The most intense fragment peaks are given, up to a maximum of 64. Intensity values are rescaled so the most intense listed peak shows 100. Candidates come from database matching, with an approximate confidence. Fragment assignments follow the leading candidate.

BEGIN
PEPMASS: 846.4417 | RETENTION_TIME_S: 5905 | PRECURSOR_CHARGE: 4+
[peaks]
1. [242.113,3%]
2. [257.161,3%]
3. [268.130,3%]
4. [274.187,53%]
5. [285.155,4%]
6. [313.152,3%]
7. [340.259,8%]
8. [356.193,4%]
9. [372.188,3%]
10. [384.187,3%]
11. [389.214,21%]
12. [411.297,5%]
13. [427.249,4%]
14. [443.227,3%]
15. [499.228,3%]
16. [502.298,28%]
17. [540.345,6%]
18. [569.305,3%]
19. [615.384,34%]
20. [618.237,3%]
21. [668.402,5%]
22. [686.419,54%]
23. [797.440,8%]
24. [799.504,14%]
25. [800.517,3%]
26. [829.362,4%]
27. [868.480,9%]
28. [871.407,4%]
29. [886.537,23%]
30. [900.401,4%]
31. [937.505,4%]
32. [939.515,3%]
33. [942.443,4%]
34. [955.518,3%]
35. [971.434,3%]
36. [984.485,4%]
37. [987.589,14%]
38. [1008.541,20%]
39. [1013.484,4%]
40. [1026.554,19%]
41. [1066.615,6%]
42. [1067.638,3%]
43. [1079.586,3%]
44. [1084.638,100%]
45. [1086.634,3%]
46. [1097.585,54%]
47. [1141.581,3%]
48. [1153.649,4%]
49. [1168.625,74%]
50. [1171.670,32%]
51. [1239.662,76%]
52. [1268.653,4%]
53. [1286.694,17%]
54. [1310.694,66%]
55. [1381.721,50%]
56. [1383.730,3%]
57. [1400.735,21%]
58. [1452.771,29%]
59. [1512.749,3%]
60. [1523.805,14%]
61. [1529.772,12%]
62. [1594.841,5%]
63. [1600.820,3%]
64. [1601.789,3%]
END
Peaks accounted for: 274.187 y2 +VR, 389.214 y3 +D, 502.298 y4 +I, 615.384 y5 +I, 686.419 y6 +A, 799.504 y7 +L, 886.537 y8 +S, 987.589 y9 +T, 1084.638 y10 +P, 1171.670 y11 +S, 1286.694 y12 +D, 1400.735 y13 +N, 1529.772 y14 +E, 1600.820 y15 +A, 340.259 b3 +LIL, 411.297 b4 +A, 540.345 b5 +E, 668.402 b6 +Q, 797.440 b7 +E, 868.480 b8 +A, 955.518 b9 +S, 1026.554 b10 +A, 1097.585 b11 +A, 1168.625 b12 +A, 1239.662 b13 +A, 1310.694 b14 +A, 1381.721 b15 +A, 1452.771 b16 +A, 1523.805 b17 +A, 1594.841 b18 +A, 257.161 y2-17, 372.188 y3-17, 1066.615 y10-18, 1153.649 y11-18, 1512.749 y14-17, 937.505 b9-18, 1008.541 b10-18, 1079.586 b11-18, 285.155 int AAAA
Matches: {"LILAEQEASAAAAAAAAASTAENDSPTSLAIIDVR": "confident, 99%"}
Molecular formula: C143H240N40O54
Error: +3.3 ppm
Explained intensity: 92%
Bond coverage: 30 of 34
From protein: Rhodanese domain-containing protein (SMACR_00776, A0A8S9A3G7)
Species: Sordaria macrospora

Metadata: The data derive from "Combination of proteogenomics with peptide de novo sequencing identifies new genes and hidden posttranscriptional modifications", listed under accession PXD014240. The analysed material came from Sordaria macrospora. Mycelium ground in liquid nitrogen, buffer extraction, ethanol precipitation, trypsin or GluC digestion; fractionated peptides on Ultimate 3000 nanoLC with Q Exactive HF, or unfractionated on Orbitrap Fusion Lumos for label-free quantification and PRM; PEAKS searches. The sample: strain: R19027 (wild type); genotype: wild type; genome: PRJNA391581; material: mycelium; time: 7 days; medium: BMM liquid medium; method: trypsin digestion, pH 8. Proteins were digested with trypsin.